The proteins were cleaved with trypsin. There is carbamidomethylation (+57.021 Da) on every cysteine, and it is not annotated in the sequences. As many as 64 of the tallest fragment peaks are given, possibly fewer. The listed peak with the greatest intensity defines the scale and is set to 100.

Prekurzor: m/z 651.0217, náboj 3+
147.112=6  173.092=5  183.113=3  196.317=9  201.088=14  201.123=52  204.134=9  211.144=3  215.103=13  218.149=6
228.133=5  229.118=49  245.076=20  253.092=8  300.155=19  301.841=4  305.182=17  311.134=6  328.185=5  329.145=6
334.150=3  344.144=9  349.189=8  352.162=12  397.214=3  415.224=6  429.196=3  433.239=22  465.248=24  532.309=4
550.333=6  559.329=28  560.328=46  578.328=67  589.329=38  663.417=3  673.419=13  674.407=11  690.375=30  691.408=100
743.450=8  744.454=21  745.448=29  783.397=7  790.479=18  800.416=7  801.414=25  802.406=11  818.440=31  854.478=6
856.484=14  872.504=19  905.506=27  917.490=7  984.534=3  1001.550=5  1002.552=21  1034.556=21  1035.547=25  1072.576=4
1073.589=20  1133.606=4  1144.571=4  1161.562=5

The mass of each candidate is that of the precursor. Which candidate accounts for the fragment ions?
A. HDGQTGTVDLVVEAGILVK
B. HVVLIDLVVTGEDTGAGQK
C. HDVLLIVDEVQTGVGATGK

C = HDVLLIVDEVQTGVGATGK. For the b and y ions, the match counts are 2 for A, 3 for B and 19 for C.

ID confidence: 0.99
What each peak is: 147.112 (y1), 173.092 (int. AT), 201.123 (int. EV-28), 204.134 (y2), 215.103 (int. DV), 228.133 (int. VQ), 229.118 (int. EV), 245.076 (int. DE), 253.092 (b2), 305.182 (y3), 328.185 (int. DVL), 334.150 (b3-18), 344.144 (int. VDE), 352.162 (b3), 415.224 (y5-18), 433.239 (y5), 465.248 (b4), 532.309 (y6), 550.333 (a5), 560.328 (b5-18), 578.328 (b5), 589.329 (y7), 663.417 (a6), 690.375 (y8), 691.408 (b6), 790.479 (b7), 800.416 (y9-18), 801.414 (y9-17), 818.440 (y9), 905.506 (b8), 917.490 (y10), 1034.556 (b9), 1133.606 (b10), 1161.562 (y12)